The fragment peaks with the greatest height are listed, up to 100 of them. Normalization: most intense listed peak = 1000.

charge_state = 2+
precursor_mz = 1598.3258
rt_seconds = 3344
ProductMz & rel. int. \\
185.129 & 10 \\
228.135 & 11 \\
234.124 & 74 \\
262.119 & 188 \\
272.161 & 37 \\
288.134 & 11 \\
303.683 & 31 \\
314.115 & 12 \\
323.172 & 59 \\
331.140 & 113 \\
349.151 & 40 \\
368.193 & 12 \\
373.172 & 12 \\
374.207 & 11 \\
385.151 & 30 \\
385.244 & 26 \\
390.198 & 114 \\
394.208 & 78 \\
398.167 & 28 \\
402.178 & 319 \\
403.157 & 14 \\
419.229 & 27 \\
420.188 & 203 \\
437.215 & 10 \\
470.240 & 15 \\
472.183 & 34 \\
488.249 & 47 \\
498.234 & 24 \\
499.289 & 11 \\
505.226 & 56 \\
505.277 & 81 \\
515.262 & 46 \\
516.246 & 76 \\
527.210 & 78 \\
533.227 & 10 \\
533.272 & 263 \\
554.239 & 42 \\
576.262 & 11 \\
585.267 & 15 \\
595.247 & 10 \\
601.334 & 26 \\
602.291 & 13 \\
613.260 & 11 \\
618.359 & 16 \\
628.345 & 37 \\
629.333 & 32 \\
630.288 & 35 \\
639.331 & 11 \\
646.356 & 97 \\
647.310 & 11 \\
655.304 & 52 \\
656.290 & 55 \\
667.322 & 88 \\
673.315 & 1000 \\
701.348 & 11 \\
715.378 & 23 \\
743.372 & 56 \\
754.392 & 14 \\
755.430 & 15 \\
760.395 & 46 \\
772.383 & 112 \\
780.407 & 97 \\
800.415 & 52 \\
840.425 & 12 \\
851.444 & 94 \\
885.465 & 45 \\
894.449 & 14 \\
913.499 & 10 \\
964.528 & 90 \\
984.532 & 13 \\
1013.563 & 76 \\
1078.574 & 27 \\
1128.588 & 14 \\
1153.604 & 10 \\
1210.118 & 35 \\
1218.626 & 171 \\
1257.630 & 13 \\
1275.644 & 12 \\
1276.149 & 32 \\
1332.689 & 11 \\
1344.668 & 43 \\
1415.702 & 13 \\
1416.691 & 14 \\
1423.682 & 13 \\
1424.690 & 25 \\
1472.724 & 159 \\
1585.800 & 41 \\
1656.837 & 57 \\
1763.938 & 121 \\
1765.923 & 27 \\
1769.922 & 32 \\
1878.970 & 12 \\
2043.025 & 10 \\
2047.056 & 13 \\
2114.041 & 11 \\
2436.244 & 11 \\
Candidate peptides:
1. NFSAIINPPQAC(cam)ILAIGASEDKLVPADNEK, probability 99%
Chemical formula: C140H227N37O46S | Theoretical neutral mass: 3194.6282 Da | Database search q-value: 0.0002 | Source protein: Dihydrolipoyllysine-residue acetyltransferase component of pyruvate dehydrogenase complex, mitochondrial (DLAT, P10515) | Location: 575-604 | Measured neutral mass: 3194.637 Da | Order not shown by the fragments: N1-F2, P8-A11, C12-I13, N28-K30
Peak labels: 185.129 is internal AI, 228.135 is internal IN, 234.124 is a2, 262.119 is b2, 272.161 is internal SAI, 323.172 is internal PPQ, 331.140 is b3-H2O, 349.151 is b3, 373.172 is y3-NH3, 385.244 is internal SAII, 390.198 is y3, 394.208 is internal PPQA, 398.167 is internal PADN, 402.178 is b4-H2O, 403.157 is b4-NH3, 419.229 is internal FSAI, 420.188 is b4, 437.215 is internal NPPQ, 505.226 is y4, 505.277 is a5, 515.262 is b5-H2O, 516.246 is b5-NH3, 527.210 is internal PADNE, 533.272 is b5, 554.239 is internal PPQAC(cam), 576.262 is y5, 618.359 is a6, 628.345 is b6-H2O, 629.333 is b6-NH3, 646.356 is b6, 655.304 is y6-H2O, 656.290 is y6-NH3, 667.322 is internal PPQAC(cam)I, 673.315 is y6, 743.372 is b7-NH3, 760.395 is b7, 772.383 is y7, 840.425 is b8-NH3, 885.465 is y8, 1013.563 is y9, 1128.588 is y10, 1153.604 is b11, 1210.118 is y23-NH3++, 1218.626 is y23++, 1257.630 is y11, 1275.644 is y24++, 1276.149 is y24++ iso1, 1344.668 is y12, 1415.702 is y13, 1472.724 is y14, 1585.800 is y15, 1656.837 is y16, 1769.922 is y17, 2043.025 is y19, 2436.244 is y23

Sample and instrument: Peptides were produced with trypsin as the protease. Fragmentation was done with HCD.